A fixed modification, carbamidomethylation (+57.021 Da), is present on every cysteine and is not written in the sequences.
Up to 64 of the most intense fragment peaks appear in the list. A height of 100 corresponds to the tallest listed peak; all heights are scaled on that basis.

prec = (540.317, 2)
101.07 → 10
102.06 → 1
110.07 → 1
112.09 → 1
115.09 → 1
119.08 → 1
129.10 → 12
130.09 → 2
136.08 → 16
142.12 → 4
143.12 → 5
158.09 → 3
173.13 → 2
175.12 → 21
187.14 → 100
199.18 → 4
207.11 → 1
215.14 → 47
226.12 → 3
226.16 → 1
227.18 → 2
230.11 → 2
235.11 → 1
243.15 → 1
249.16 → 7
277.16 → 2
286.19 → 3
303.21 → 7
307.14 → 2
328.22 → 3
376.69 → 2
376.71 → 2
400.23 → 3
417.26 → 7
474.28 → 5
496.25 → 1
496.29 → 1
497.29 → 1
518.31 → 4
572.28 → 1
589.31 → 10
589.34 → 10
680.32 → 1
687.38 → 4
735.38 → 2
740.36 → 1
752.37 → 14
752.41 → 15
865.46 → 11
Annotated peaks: 175.12 -> y1; 303.21 -> y2; 417.26 -> y3; 518.31 -> y4; 589.34 -> y5; 752.41 -> y6; 376.71 -> y6++; 215.14 -> b2; 328.22 -> b3; 158.09 -> y1-NH3; 286.19 -> y2-NH3; 400.23 -> y3-NH3; 735.38 -> y6-NH3; 187.14 -> a2; 199.18 -> int. LI-CO; 207.11 -> int. YA-CO; 227.18 -> int. LI; 235.11 -> int. YA; 243.15 -> int. NK; 249.16 -> int. IY-CO; 277.16 -> int. IY; 112.09 -> immonium R-NH3; 136.08 -> immonium Y
Assignment: TLIYATNKR
Estimated probability: 0.99
Also possible: -
Modifications: none | Intensity explained: 72% | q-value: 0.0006 | Observed mass: 1078.619 Da | Order taken from the database: T1-L2

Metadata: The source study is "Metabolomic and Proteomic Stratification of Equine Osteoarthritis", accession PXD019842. Organism: Equus caballus. Sample conditions: material: synovial fluid; extract: native (no depletion). Enzyme used for proteolysis: trypsin. Instrument used: Q Exactive.